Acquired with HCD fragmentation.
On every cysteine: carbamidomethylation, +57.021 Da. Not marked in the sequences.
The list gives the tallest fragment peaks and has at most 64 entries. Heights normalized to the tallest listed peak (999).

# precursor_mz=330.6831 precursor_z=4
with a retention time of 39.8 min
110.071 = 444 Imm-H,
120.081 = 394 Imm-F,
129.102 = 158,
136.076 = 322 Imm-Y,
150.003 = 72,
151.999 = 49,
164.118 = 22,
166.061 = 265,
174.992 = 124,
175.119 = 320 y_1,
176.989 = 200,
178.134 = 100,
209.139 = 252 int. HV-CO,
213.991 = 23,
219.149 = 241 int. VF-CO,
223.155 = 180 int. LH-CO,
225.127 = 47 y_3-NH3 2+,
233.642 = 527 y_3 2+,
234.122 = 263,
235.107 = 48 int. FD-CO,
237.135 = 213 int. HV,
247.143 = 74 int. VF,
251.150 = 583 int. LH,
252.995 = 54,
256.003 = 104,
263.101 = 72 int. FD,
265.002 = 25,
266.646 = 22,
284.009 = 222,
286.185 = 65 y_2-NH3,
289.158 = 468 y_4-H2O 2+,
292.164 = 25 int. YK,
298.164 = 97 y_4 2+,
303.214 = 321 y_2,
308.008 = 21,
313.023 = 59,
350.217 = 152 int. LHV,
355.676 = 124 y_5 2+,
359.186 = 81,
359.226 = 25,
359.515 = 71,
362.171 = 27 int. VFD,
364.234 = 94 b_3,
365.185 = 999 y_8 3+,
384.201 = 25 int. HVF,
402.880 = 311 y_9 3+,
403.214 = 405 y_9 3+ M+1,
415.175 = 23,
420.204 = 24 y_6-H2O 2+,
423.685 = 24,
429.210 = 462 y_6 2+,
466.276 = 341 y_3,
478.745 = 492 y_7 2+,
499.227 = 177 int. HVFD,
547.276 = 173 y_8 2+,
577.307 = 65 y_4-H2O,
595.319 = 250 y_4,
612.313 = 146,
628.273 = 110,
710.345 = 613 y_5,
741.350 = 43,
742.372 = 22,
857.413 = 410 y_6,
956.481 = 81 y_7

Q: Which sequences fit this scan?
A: LLHVFDEYKR, 0.99

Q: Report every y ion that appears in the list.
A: y1, y2, y3, y4, y5, y6, y7, y8 and y9.

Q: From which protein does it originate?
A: Annexin A4 (ANXA4, P09525), residues 205 to 214.

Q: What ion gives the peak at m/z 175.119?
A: Peak m/z 175.119 -> y_1: the last residue (R), charge 1+.

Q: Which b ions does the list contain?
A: b3.